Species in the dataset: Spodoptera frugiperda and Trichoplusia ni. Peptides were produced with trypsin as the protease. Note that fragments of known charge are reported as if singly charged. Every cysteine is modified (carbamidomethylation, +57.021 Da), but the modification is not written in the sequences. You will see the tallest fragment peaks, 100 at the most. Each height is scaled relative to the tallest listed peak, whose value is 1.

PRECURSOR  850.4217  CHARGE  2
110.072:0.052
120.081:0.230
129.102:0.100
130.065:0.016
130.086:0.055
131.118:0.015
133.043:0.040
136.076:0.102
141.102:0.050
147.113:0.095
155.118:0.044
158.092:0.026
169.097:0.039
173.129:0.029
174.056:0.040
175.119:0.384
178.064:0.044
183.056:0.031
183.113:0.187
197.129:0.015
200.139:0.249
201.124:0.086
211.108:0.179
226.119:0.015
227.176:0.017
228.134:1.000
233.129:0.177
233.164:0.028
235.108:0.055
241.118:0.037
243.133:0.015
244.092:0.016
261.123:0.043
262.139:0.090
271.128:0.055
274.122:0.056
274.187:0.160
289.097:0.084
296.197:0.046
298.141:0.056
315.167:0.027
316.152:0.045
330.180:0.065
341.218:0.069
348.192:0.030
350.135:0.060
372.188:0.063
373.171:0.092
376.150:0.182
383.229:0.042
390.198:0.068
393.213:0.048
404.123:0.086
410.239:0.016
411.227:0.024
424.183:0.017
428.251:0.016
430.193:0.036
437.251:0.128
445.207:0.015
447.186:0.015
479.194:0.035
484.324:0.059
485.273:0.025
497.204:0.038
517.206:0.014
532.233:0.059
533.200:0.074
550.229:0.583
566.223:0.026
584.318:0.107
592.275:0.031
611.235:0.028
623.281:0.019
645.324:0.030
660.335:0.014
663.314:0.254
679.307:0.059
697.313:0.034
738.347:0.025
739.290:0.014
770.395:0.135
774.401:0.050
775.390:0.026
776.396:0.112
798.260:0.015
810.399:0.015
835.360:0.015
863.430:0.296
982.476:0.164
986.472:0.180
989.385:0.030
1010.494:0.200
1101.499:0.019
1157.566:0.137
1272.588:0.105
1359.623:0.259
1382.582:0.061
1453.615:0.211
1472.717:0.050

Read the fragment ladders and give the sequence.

Neutral precursor mass: 1698.829 Da, from m/z 850.4217 at charge 2+.

y series from the C-terminal end, starting value H2O + H+ (19.018):
y1 147.113: +128.095 = K
y2 262.139: +115.026 = D
y3 390.198: +128.059 = Q
y4 550.229: +160.031 = C(+57.02)
y5 663.314: +113.085 = L/I
y6 776.396: +113.082 = L/I
y7 863.430: +87.034 = S
y8 1010.494: +147.064 = F
y9 1157.566: +147.072 = F
y10 1272.588: +115.022 = D
y11 1359.623: +87.035 = S
y12 1472.717: +113.094 = L/I
Step from the last y ion to MH+: 227.12 = a gap, perhaps A + R, or L/I + N, or Q + V

Stepping through the b ions from the N-terminus, beginning from a proton (1.007):
b2 228.134: +227.127 = a gap, perhaps A + R, or L/I + N, or Q + V
b3 341.218: +113.084 = L/I
b4 428.251: +87.033 = S

What the steps support is <227.127>LSDFFSLLCQDK; they leave the rest open. Any L could be I.

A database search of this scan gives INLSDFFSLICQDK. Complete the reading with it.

The gap of 227.127 is IN, calculated 227.127.
Peptide mass: 1698.829 Da (calculated).

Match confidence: very strong, 99%
Fragment assignments: 120.081 imm. F, 129.102 y1-H2O, 130.086 y1-NH3, 133.043 imm. C(cam), 147.113 y1, 173.129 int(LS-CO), 183.113 int(LS-H2O), 200.139 a2, 201.124 int(LS), 211.108 b2-NH3, 227.176 int(LI), 228.134 b2, 235.108 int(FS), 244.092 int(QD), 262.139 y2, 274.122 int(IC), 289.097 int(CQ), 298.141 int(LSD-H2O), 315.167 int(NLS), 316.152 int(LSD), 330.180 int(FSL-H2O), 341.218 b3, 348.192 int(FSL), 350.135 int(SDF), 372.188 y3-H2O, 373.171 y3-NH3, 390.198 y3, 404.123 int(CQD), 410.239 b4-H2O, 411.227 b4-NH3, 428.251 b4, 430.193 int(NLSD), 497.204 int(SDFF), 517.206 int(ICQD), 533.200 y4-NH3, 550.229 y4, 663.314 y5, 776.396 y6, 863.430 y7, 1010.494 y8, 1157.566 y9, 1272.588 y10, 1359.623 y11, 1472.717 y12